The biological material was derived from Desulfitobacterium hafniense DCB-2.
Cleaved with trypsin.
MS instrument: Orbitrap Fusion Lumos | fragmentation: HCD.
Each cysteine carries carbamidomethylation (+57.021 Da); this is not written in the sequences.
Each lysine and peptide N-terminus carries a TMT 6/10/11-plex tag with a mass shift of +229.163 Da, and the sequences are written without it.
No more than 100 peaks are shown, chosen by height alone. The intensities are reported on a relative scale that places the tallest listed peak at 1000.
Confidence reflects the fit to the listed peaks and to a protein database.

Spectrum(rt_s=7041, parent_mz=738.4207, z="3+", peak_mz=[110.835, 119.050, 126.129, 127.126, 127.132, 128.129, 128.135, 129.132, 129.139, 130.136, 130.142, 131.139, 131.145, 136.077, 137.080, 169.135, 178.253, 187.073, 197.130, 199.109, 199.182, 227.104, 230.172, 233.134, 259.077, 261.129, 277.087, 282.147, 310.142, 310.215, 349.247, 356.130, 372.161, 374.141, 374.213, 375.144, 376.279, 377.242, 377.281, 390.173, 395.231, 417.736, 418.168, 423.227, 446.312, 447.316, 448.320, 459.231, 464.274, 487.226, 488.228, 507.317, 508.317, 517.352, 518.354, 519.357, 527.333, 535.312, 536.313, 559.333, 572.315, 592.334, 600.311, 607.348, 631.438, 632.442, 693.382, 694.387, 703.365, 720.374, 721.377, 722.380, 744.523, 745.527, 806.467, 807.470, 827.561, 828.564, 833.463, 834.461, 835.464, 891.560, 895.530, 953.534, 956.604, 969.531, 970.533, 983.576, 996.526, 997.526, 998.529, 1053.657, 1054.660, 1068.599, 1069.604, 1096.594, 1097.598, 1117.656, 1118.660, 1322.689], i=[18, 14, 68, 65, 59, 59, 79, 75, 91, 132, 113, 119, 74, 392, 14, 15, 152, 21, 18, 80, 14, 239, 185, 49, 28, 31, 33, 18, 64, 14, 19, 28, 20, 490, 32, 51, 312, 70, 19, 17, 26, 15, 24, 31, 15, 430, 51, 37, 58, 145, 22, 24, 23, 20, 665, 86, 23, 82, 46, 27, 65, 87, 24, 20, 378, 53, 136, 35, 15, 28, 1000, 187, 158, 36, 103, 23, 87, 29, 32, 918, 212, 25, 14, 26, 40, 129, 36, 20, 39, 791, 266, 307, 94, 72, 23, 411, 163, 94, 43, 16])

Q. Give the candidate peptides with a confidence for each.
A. FSAGEIYVPEM[Oxidation]LLAAK
Probability: 99%

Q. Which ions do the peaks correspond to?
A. 126.129 -> reporter ion | 127.126 -> reporter ion | 127.132 -> reporter ion | 128.129 -> reporter ion | 128.135 -> reporter ion | 129.132 -> reporter ion | 129.139 -> reporter ion | 130.136 -> reporter ion | 130.142 -> reporter ion | 131.139 -> reporter ion | 131.145 -> reporter ion | 136.077 -> immonium Y | 137.080 -> immonium Y M+1 | 169.135 -> internal VP-CO | 187.073 -> internal GE | 197.130 -> internal VP | 199.109 -> internal PE-CO | 227.104 -> internal PE | 230.172 -> cleaved tag | 233.134 -> internal M[Oxidation]L-CO | 259.077 -> internal EM[Oxidation]-H2O | 261.129 -> internal M[Oxidation]L | 277.087 -> internal EM[Oxidation] | 349.247 -> a1 | 356.130 -> internal PEM[Oxidation]-H2O | 372.161 -> internal EM[Oxidation]L-H2O | 374.141 -> internal PEM[Oxidation] | 374.213 -> internal M[Oxidation]LL | 375.144 -> internal PEM[Oxidation] M+1 | 376.279 -> y1 | 377.242 -> b1 | 377.281 -> y1 M+1 | 390.173 -> internal EM[Oxidation]L | 447.316 -> y2 | 448.320 -> y2 M+1 | 464.274 -> b2 | 487.226 -> internal PEM[Oxidation]L | 488.228 -> internal PEM[Oxidation]L M+1 | 507.317 -> a3 | 518.354 -> y3 | 519.357 -> y3 M+1 | 527.333 -> y8-CH4SO++ | 535.312 -> b3 | 536.313 -> b3 M+1 | 559.333 -> y8++ | 592.334 -> b4 | 600.311 -> internal PEM[Oxidation]LL | 631.438 -> y4 | 632.442 -> y4 M+1 | 693.382 -> a5 | 694.387 -> a5 M+1 | 703.365 -> b5-H2O | 721.377 -> b5 | 722.380 -> b5 M+1 | 744.523 -> y5 | 745.527 -> y5 M+1 | 806.467 -> a6 | 807.470 -> a6 M+1 | 827.561 -> y6-CH4SO | 828.564 -> y6-CH4SO M+1 | 834.461 -> b6 | 835.464 -> b6 M+1 | 891.560 -> y6 | 956.604 -> y7-CH4SO | 969.531 -> a7 | 970.533 -> a7 M+1 | 997.526 -> b7 | 998.529 -> b7 M+1 | 1053.657 -> y8-CH4SO | 1054.660 -> y8-CH4SO M+1 | 1068.599 -> a8 | 1069.604 -> a8 M+1 | 1096.594 -> b8 | 1097.598 -> b8 M+1 | 1117.656 -> y8 | 1118.660 -> y8 M+1 | 1322.689 -> b10

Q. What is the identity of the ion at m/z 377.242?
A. The signal at m/z 377.242 is annotated b1: the first residue (F), charge 1+.

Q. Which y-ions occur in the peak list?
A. y1, y2, y3, y4, y5, y6 and y8.